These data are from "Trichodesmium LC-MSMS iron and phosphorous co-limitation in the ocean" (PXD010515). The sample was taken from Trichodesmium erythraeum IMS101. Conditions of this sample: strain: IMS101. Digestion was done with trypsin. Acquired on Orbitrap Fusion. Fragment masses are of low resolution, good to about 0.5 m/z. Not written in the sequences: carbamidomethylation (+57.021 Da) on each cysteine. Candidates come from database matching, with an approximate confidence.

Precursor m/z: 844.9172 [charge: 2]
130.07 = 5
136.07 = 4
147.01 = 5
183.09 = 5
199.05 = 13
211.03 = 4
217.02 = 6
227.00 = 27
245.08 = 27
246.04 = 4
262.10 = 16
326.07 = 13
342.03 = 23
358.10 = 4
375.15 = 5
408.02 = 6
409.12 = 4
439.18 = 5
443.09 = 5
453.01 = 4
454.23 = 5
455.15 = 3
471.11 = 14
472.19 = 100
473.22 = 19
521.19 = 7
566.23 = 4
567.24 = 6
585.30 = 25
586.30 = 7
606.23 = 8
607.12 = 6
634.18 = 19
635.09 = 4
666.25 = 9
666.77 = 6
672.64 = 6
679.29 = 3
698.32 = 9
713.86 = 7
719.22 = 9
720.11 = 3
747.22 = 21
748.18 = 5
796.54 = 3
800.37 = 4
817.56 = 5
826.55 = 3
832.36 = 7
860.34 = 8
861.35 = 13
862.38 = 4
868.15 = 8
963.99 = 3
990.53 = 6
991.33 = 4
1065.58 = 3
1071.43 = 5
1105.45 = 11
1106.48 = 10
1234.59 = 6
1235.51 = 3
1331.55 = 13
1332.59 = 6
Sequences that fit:
  EDLPEDEYLLPLDK, 99%
PTMs: none
Molecular formula: C76H117N15O28
Precursor mass error: +0.4 ppm
Bond coverage: 12 of 13
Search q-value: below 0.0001
Organism: Trichodesmium erythraeum
Observed mass: 1687.820 Da
Order not shown by the fragments: E1-D2
Fragment annotation: y1 (147.01), y2 (262.10), y3 (375.15), y4 (472.19), y5 (585.30), y6 (698.32), y7 (861.35), y8 (990.53), y9 (1105.45), y10 (1234.59), y11 (1331.55), y11++ (666.25), b2 (245.08), b8 (991.33), y1-NH3 (130.07), y4-H2O (454.23), y5-H2O (567.24), b2-H2O (227.00), b5-H2O (566.23), a2 (217.02), immonium Y (136.07), y4 iso1 (473.22), y5 iso1 (586.30), y7 iso1 (862.38), y10 iso1 (1235.51), y11 iso1 (1332.59)